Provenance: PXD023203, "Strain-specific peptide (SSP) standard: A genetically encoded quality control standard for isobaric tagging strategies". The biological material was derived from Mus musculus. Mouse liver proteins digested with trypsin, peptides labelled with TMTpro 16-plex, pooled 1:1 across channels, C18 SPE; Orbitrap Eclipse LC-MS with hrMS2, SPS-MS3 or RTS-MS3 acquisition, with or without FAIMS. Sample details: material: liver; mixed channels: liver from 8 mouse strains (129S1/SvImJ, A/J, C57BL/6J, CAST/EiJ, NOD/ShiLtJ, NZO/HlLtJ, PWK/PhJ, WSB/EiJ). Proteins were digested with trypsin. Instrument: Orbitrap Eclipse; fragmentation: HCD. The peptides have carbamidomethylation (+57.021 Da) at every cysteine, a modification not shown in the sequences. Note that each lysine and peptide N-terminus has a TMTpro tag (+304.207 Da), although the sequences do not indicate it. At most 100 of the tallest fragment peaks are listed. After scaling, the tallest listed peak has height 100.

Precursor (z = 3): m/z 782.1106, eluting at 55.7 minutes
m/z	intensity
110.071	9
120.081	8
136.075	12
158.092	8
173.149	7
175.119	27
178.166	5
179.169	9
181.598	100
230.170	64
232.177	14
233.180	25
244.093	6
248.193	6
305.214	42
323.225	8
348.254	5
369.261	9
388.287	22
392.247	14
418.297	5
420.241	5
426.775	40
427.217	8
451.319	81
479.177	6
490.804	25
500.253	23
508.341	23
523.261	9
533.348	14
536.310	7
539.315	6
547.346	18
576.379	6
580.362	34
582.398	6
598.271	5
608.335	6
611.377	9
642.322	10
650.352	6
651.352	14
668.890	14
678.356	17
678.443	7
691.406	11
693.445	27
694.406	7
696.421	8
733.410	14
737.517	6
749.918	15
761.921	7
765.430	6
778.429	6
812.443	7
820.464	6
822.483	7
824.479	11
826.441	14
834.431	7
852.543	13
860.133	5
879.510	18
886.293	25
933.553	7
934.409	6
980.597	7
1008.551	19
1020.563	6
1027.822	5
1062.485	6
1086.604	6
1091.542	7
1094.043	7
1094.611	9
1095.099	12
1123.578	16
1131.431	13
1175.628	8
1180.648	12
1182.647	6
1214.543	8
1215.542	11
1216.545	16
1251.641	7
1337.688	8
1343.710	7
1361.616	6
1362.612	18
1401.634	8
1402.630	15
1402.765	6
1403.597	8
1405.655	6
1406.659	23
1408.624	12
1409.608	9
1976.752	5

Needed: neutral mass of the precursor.
Evaluating 3 × (m/z − 1.00728) gives 2343.310 Da.

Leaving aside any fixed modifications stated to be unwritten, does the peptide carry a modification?
Nope.

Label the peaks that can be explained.
m/z 305.214: whole tag
m/z 369.261: b1 2+
m/z 426.775: b2 2+
m/z 451.319: y1
m/z 490.804: b3 2+
m/z 547.346: b4 2+
m/z 580.362: y2
m/z 611.377: b5 2+
m/z 668.890: b6 2+
m/z 693.445: y3
m/z 733.410: b7 2+
m/z 737.517: b1
m/z 761.921: b8 2+
m/z 822.483: y4
m/z 826.441: b9 2+
m/z 852.543: b2
m/z 879.510: y5
m/z 980.597: b3
m/z 1008.551: y6
m/z 1123.578: y7
m/z 1251.641: y8

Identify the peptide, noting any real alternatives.
KDQLQDEGELEK
Match confidence: 99%
Competing matches: none in contention

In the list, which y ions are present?
y1, y2, y3, y4, y5, y6, y7 and y8.

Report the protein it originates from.
Cytochrome P450 4A10 (Cyp4a10, O88833), residues 270 to 281.

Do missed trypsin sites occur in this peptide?
1, namely after K1.

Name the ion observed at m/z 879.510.
The m/z 879.510 peak is y5, meaning the last 5 residues (GELEK), charge 1+.